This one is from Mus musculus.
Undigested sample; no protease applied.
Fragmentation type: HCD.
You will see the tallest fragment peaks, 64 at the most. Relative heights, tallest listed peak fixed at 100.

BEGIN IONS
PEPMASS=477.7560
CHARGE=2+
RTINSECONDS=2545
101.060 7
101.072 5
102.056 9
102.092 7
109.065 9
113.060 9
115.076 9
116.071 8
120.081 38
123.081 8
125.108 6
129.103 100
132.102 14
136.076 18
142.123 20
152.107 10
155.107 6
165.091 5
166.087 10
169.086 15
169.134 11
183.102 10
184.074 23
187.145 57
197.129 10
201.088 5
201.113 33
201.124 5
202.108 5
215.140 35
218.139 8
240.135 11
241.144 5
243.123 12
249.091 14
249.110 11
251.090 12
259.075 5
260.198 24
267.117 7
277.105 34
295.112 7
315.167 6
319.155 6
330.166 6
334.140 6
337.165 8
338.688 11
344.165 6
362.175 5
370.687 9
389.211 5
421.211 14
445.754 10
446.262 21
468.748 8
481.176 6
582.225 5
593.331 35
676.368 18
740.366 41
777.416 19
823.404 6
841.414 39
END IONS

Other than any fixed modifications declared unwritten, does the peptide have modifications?
Yes, it is modified: oxidation on M3.

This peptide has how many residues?
A total of 8 residues.

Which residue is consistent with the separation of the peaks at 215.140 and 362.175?
Difference 147.035, in line with methionine (M) with oxidation (residue mass 147.035).

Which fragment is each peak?
y1 (132.10), y2 (260.20), y4 (446.26), y5 (593.33), y6 (740.37), y6^2 (370.69), y7 (841.41), y7^2 (421.21), b2 (215.14), b3 (362.18), b7 (823.40), y6-CH4SO (676.37), y6-CH4SO^2 (338.69), y7-CH4SO (777.42), y7-CH4SO^2 (389.21), b2-H2O (197.13), b3-H2O (344.17), a2 (187.15), prec-CH4SO^2 (445.75), prec-H2O^2 (468.75), int(GEK) (315.17), int(FGE) (334.14), int(M[Oxidation]FGE) (481.18), immonium E (102.06), immonium F (120.08)

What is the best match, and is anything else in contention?
LTM[Oxidation]FGEKL 99%

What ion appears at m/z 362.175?
It is b3 at m/z 362.175: the first 3 residues (LTM), charge 1+.